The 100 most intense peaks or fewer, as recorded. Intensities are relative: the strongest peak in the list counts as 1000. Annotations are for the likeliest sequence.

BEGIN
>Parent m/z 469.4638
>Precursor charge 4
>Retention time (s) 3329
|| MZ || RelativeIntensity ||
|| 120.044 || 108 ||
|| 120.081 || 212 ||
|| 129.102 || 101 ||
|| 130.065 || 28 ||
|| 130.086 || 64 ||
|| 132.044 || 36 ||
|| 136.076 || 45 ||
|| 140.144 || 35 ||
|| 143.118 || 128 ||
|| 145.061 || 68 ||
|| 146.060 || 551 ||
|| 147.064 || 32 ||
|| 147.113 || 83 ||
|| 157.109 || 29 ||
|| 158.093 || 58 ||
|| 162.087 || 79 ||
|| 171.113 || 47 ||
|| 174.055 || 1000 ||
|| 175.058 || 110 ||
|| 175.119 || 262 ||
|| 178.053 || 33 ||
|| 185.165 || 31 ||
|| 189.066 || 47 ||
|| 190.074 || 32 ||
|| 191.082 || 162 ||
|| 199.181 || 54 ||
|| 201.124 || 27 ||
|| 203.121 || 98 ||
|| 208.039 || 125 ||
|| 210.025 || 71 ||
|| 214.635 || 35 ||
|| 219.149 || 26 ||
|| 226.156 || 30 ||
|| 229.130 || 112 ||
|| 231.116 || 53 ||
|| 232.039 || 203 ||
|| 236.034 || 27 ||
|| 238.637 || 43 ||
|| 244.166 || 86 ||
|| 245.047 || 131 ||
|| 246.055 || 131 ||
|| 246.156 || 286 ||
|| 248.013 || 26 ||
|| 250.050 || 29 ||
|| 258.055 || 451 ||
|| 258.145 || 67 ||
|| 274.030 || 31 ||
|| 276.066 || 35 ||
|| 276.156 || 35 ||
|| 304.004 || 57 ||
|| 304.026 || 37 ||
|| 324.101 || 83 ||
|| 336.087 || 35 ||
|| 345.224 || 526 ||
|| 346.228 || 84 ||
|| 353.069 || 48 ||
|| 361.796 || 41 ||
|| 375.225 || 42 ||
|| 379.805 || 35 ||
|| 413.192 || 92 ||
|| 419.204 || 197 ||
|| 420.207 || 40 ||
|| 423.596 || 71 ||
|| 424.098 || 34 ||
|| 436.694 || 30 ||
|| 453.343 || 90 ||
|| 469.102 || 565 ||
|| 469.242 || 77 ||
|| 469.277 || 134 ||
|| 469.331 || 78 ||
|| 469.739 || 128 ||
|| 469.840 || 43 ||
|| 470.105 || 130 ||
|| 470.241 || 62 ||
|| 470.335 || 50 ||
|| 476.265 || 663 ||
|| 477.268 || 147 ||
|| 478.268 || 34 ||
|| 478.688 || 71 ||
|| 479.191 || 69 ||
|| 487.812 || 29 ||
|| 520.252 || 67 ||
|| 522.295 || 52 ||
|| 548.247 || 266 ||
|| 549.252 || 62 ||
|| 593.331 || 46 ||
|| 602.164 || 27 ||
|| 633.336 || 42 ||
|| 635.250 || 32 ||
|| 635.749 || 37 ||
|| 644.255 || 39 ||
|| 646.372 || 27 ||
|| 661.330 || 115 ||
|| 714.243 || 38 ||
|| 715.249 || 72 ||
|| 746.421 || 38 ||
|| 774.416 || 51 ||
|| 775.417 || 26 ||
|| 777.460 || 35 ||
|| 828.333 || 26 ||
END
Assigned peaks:
  175.119 y1 +R
  246.156 y2 +A
  345.224 y3 +V
  476.265 y4 +M
  238.637 y4^2+
  646.372 y6 +GI
  419.204 b3 +RFD
  714.243 b5 +E[Cation:Fe]I
  478.688 b7^2+ +LE
  157.109 y1-H2O
  158.093 y1-NH3
  229.130 y2-NH3
  120.081 immonium F
  346.228 y3 13C
  420.207 b3 13C
  477.268 y4 13C
  478.268 y4 13C2
  479.191 b7^2+ 13C
Possible identities:
* RFDEILEASDGIMVAR and an iron(III) ion in place of three protons (+52.911 Da), position not fixed by the fragments | 90%
Protein match: Pyruvate kinase PKM (PKM, P14618)
Neutral mass: 1873.826 Da

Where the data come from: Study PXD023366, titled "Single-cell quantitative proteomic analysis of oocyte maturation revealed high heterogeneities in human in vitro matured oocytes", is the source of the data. The analysed material came from Homo sapiens. Sample details: material: oocyte (single cell); time: germinal vesicle stage; treatment: none (immature). Proteins were proteolysed with trypsin. Recorded with HCD fragmentation (instrument: Q Exactive HF).